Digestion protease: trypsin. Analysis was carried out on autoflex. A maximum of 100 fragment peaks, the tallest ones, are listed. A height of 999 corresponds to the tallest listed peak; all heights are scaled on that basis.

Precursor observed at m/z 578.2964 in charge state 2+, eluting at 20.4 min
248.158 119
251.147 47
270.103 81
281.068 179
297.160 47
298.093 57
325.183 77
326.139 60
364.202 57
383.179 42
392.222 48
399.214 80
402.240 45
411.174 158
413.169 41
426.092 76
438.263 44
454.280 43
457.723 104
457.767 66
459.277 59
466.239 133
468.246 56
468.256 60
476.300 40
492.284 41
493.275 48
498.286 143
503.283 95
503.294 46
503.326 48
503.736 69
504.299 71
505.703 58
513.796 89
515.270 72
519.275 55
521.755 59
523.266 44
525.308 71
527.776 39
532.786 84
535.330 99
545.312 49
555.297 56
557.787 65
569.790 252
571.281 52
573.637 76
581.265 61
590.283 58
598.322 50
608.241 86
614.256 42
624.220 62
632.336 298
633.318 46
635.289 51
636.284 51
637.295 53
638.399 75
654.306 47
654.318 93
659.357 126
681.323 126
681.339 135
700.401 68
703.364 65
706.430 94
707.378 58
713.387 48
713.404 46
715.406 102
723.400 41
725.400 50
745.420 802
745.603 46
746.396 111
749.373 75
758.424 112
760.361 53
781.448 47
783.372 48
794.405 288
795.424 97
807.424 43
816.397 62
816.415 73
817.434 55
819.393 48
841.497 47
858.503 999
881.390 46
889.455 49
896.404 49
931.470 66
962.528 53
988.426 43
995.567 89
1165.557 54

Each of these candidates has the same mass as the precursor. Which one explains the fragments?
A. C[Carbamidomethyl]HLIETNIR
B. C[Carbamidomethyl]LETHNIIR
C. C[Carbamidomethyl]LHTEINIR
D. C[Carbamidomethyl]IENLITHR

(A)
Matches among the b and y ions: 9 for A, 2 for B, 5 for C and 2 for D.

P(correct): 0.99
Explained peaks:
y3 402.24
y4 503.29
y5 632.34
y6 745.42
y7 858.50
y8 995.57
y8^2+ 498.29
b2 298.09
b3 411.17
y6-H2O^2+ 364.20
b5-H2O 635.29
a2 270.10
a3 383.18
prec-NH3^2+ 569.79
int HLIE 493.28